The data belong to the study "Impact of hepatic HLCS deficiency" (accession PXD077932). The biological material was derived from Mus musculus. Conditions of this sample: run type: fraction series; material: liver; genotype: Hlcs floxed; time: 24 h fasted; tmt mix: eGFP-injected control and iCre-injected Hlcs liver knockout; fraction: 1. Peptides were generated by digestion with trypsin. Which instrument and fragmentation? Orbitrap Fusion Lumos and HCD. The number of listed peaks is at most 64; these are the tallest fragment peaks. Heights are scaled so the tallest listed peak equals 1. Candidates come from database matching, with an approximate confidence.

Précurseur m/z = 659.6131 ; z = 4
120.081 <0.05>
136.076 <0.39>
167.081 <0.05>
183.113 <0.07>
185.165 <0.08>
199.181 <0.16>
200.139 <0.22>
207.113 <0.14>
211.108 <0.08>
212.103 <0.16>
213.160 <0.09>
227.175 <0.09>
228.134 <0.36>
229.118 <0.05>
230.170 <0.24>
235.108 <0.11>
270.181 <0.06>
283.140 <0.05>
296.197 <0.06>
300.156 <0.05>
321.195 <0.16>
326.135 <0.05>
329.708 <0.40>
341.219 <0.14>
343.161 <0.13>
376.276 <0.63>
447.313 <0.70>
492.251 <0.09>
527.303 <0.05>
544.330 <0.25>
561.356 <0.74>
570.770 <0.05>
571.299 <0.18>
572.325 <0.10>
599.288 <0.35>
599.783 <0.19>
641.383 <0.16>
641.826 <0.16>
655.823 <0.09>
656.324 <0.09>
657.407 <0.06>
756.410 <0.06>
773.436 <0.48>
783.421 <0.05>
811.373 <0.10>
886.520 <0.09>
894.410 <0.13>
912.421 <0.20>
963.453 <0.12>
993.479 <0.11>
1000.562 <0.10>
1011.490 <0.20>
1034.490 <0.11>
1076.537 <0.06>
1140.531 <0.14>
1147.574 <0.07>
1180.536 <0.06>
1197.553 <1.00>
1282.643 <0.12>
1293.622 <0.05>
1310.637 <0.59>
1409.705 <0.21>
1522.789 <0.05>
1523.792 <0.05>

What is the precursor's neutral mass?
A neutral mass of 2634.423 Da follows from (m/z − 1.00728) × 4.

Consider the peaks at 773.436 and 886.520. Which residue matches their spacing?
The step is 113.084; leucine or isoleucine (L/I) has residue mass 113.084 and matches it.

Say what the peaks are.
136.08: immonium Y
185.17: int LV-28
199.18: int LI-28
200.14: int LN-28
207.11: a(2)
211.11: int VE-18
212.10: int PN
213.16: int LV
227.18: int LI
228.13: int LN
229.12: int VE
230.17: whole tag
235.11: b(2)
270.18: int GLV
283.14: int PNA
300.16: int EGL
321.20: y(4)-17^2+
329.71: y(4)^2+
341.22: int LIN
343.16: int NID
376.28: y(1)
447.31: y(2)
544.33: y(3)-17
561.36: y(3)
570.77: b(10)^2+
571.30: a(5)
599.29: b(5)
641.38: y(4)-17
655.82: b(12)^2+
656.32: b(12)^2+ M+1
756.41: y(5)-17
773.44: y(5)
811.37: b(7)
886.52: y(6)
894.41: b(8)-18
912.42: b(8)
993.48: b(9)-18
1000.56: y(7)
1011.49: b(9)
1140.53: b(10)
1180.54: b(11)-17
1197.55: b(11)
1282.64: a(12)
1293.62: b(12)-17
1310.64: b(12)
1409.71: b(13)
1522.79: b(14)
1523.79: b(14) M+1

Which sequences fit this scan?
YALNHPDTVEGLVLINIDPNAK[+229.1629] (confidence 99%)

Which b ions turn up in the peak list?
b2, b5, b7, b8, b9, b10, b11, b12, b13 and b14.

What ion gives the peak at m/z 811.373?
The signal at m/z 811.373 corresponds to b(7), namely the first 7 residues (YALNHPD), charge 1+.

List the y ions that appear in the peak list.
y1, y2, y3, y4, y5, y6 and y7.